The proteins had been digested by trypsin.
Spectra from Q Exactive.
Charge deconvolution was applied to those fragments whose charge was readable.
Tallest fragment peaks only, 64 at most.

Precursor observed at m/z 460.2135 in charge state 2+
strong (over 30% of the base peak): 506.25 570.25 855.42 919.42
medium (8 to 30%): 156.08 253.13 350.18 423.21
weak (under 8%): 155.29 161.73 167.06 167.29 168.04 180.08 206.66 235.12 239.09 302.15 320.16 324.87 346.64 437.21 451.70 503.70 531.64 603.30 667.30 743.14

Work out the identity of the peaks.
| m/z | ion |
|---|---|
| 156.08 | y1 |
| 235.12 | y2-H2O |
| 253.13 | y2 |
| 350.18 | y3 |
| 423.21 | b3 |
| 451.70 | parent-NH3++ |
| 506.25 | b4-CH4SO |
| 570.25 | b4 |
| 603.30 | b5-CH4SO |
| 667.30 | b5 |
| 919.42 | parent |

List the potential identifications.
RHEM[Oxidation]PPH
Estimated probability: 0.98

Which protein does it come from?
Myosin-10 (MYH10, P35580), residues 147 to 153 (other genes whose proteins hold it: 2).

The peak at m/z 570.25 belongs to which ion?
m/z 570.25 is identified as b4, representing the first 4 residues (RHEM), charge 1+.

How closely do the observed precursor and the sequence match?
The calculated m/z equals 460.2138; accordingly, the error equals -0.6 ppm.